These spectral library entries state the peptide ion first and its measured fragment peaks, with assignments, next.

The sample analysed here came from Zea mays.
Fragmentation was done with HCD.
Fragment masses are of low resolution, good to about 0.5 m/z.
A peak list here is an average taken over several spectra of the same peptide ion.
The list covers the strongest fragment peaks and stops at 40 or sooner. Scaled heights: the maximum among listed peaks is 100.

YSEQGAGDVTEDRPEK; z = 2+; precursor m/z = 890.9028
129.3 | 39% = y1-18
136.0 | 37%
147.2 | 22% = y1
240.2 | 33%
362.2 | 31% = b3-18
373.3 | 30% = y3
472.5 | 23%
529.4 | 49% = y4
615.4 | 26%
644.5 | 34% = y5
692.7 | 47%
693.4 | 33% = b7
701.5 | 36% = y13^2
744.5 | 24% = b14-18^2
756.9 | 40%
761.7 | 22%
765.8 | 27%
766.4 | 24%
773.5 | 43% = y6
793.6 | 26%
794.5 | 61%
808.5 | 27% = b8
809.5 | 37% = y15^2
841.7 | 25%
858.5 | 61%
859.6 | 30%
872.6 | 28%
873.6 | 32%
874.6 | 75% = y7
875.5 | 28% = y7 13C
881.6 | 26%
882.5 | 26%
945.4 | 31%
973.7 | 50% = y8
1088.6 | 28% = y9
1145.6 | 100% = y10
1146.6 | 36% = y10 13C
1216.8 | 32% = y11
1273.6 | 96% = y12
1274.7 | 54% = y12 13C
P(correct): 0.99